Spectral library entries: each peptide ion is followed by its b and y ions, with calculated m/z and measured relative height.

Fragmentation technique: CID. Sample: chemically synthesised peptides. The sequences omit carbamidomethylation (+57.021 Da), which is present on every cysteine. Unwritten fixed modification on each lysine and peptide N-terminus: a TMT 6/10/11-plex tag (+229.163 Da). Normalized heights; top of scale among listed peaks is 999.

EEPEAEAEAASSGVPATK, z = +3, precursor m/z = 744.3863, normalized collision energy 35
323.210  27 "y4++"
376.276  67 "y1"
477.323  40 "y2"
548.361  13 "y3"
645.413  999 "y4"
723.885  27 "y13++"
785.388  67 "b5"
801.503  121 "y6"
888.535  27 "y7"
914.430  27 "b6"
975.567  13 "y8"
985.468  13 "b7"
1114.510  27 "b8"
1185.547  27 "b9"
1256.584  27 "b10"

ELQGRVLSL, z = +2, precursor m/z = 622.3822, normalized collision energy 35
219.134  120 "y2"
332.218  30 "y3"
359.213  569 "b1"
407.243  879 "b5++"
443.279  190 "y8++"
456.777  370 "b6++"
472.297  360 "b2"
513.319  829 "b7++"
556.835  939 "b8++"
587.388  70 "y5"
600.355  649 "b3"
644.409  310 "y6"
657.377  150 "b4"
772.468  430 "y7"
813.478  50 "b5"
885.552  999 "y8"
912.546  60 "b6"
1025.630  80 "b7"
1112.662  20 "b8"

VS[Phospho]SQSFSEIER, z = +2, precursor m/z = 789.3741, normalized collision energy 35
304.162  20 "y2"
317.164  10 "y5++"
329.239  160 "b1"
417.246  250 "y3"
434.214  10 "y7++"
496.237  110 "b2"
546.288  100 "y4"
583.269  30 "b3"
633.320  210 "y5"
711.328  190 "b4"
780.389  769 "y6"
867.421  280 "y7"
945.428  40 "b6"
995.479  150 "y8"
1032.460  20 "b7"
1082.511  999 "y9"
1161.503  130 "b8"
1249.510  80 "y10"
1274.587  80 "b9"
1403.629  180 "b10"

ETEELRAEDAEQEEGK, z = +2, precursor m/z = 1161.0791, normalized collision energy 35
359.213  30 "b1"
376.276  30 "y1"
433.297  120 "y2"
562.340  70 "y3"
589.303  30 "b3"
594.309  10 "b8++"
691.382  20 "y4"
718.346  90 "b4"
745.868  10 "y11++"
802.410  150 "y12++"
815.892  50 "b12++"
819.441  70 "y5"
831.430  60 "b5"
866.931  80 "y13++"
880.413  20 "b13++"
931.452  30 "y14++"
944.934  60 "b14++"
948.484  30 "y6"
973.445  130 "b15++"
981.976  360 "y15++"
987.531  110 "b6"
1019.521  999 "y7"
1058.568  90 "b7"
1134.548  180 "y8"
1187.611  140 "b8"
1263.590  40 "y9"
1302.637  969 "b9"
1334.627  110 "y10"
1373.675  30 "b10"
1490.728  50 "y11"
1502.717  190 "b11"
1603.812  90 "y12"
1630.776  90 "b12"
1732.855  90 "y13"
1759.818  100 "b13"
1888.861  160 "b14"
1945.882  20 "b15"
1962.945  40 "y15"

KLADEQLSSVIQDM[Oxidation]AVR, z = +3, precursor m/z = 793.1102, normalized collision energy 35
246.634  30 "y4++"
386.278  10 "b3++"
443.792  150 "b4++"
492.260  20 "y4"
508.313  30 "b5++"
572.342  80 "b6++"
607.287  30 "y5"
628.884  130 "b7++"
672.400  80 "b8++"
681.856  10 "y12++"
700.512  10 "b2"
715.916  50 "b9++"
735.345  40 "y6"
765.451  90 "b10++"
771.549  999 "b3"
821.993  30 "b11++"
848.429  60 "y7"
886.022  30 "b12++"
886.576  20 "b4"
943.535  70 "b13++"
947.498  20 "y8"
1034.530  30 "y9"
1052.572  10 "b15++"
1102.106  20 "b16++"
1121.562  40 "y10"
1234.646  10 "y11"
1491.747  10 "y13"

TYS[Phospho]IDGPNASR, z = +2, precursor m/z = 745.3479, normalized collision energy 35
331.218  30 "b1"
333.188  10 "y3"
358.670  10 "y7++"
447.231  10 "y4"
494.281  30 "b2"
544.284  50 "y5"
601.305  999 "y6"
716.332  90 "y7"
774.364  10 "b4"
829.416  130 "y8"
889.391  400 "b5"
946.412  30 "b6"
996.415  10 "y9"
1159.478  20 "y10"
1315.577  20 "b10"

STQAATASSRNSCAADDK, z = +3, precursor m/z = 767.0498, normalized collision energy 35
317.202  10 "b1"
376.276  390 "y1"
418.250  40 "b2"
491.303  340 "y2"
546.308  90 "b3"
595.820  80 "b10++"
606.330  70 "y3"
617.346  70 "b4"
633.309  30 "y9++"
652.841  40 "b11++"
677.367  130 "y4"
688.383  190 "b5"
696.357  50 "b12++"
720.341  70 "y11++"
748.404  270 "y5"
755.859  90 "y12++"
776.373  50 "b13++"
789.430  80 "b6"
806.383  30 "y13++"
811.891  50 "b14++"
841.902  130 "y14++"
847.410  60 "b15++"
860.468  60 "b7"
877.420  100 "y15++"
904.923  999 "b16++"
908.435  30 "y6"
941.450  70 "y16++"
947.500  30 "b8"
962.437  829 "b17++"
991.974  120 "y17++"
995.467  40 "y7"
1109.509  60 "y8"

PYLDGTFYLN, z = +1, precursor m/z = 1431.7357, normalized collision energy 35
490.286  70 "b2"
603.370  80 "b3"
718.397  819 "b4"
775.419  70 "b5"
876.466  230 "b6"
1023.535  400 "b7"
1186.598  699 "b8"
1299.682  999 "b9"

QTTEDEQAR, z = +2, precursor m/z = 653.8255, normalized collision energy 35
246.156  40 "y2"
358.229  150 "b1"
374.215  160 "y3"
424.691  40 "y7++"
459.276  70 "b2"
503.257  999 "y4"
560.324  120 "b3"
618.284  260 "y5"
689.367  240 "b4"
747.327  40 "y6"
804.394  999 "b5"
848.374  50 "y7"
933.436  270 "b6"
949.422  190 "y8"
1061.495  120 "b7"
1132.532  80 "b8"

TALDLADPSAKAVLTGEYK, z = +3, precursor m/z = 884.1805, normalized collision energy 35
331.218  28 "b1"
376.276  139 "y1"
402.255  55 "b2"
515.339  55 "b3"
539.339  83 "y2"
630.366  250 "b4"
668.382  139 "y3"
725.403  111 "y4"
743.450  55 "b5"
769.471  83 "y10++"
771.451  83 "b11++"
806.969  111 "b12++"
814.487  83 "b6"
826.451  139 "y5"
856.503  222 "b13++"
861.514  139 "y12++"
913.045  83 "b14++"
929.514  999 "b7"
939.535  111 "y6"
954.546  83 "y14++"
963.569  83 "b15++"
992.080  28 "b16++"
1011.088  111 "y15++"
1038.603  83 "y7"
1056.601  111 "b17++"
1068.601  83 "y16++"
1109.640  55 "y8"
1125.143  28 "y17++"
1138.133  55 "b18++"
1160.662  83 "y18++"

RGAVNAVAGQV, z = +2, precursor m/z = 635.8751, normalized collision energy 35
246.145  20 "y2"
364.224  30 "b5++"
374.203  10 "y4"
386.271  20 "b1"
399.743  150 "b6++"
443.293  20 "b2"
449.277  170 "b7++"
484.796  200 "b8++"
513.306  130 "b9++"
514.330  110 "b3"
544.309  20 "y6"
577.336  999 "b10++"
613.398  80 "b4"
658.352  20 "y7"
727.441  40 "b5"
757.420  20 "y8"
798.478  50 "b6"
828.457  20 "y9"
897.547  160 "b7"
968.584  120 "b8"
1025.605  70 "b9"

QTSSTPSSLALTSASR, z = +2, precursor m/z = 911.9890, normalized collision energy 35
358.229  280 "b1"
420.220  50 "y4"
545.299  10 "y11++"
595.822  90 "y12++"
634.352  260 "y6"
705.389  140 "y7"
733.378  30 "y15++"
734.388  519 "b5"
818.473  70 "y8"
905.505  20 "y9"
918.473  50 "b7"
992.537  40 "y10"
1005.505  90 "b8"
1089.590  999 "y11"
1118.589  120 "b9"
1189.626  180 "b10"
1190.638  290 "y12"
1277.670  240 "y13"
1302.710  140 "b11"
1364.702  310 "y14"
1403.758  80 "b12"
1465.749  509 "y15"
1490.790  20 "b13"
1561.827  20 "b14"
1648.859  100 "b15"

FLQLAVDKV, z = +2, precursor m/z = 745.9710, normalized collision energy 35
377.239  210 "b1"
475.344  839 "y2"
490.323  200 "b2"
501.313  60 "y7++"
557.855  160 "y8++"
590.371  220 "y3"
618.381  390 "b3"
687.431  270 "b8++"
689.440  999 "y4"
731.465  240 "b4"
760.477  270 "y5"
802.502  260 "b5"
873.561  250 "y6"
901.571  170 "b6"
1001.619  150 "y7"
1016.598  709 "b7"
1114.703  200 "y8"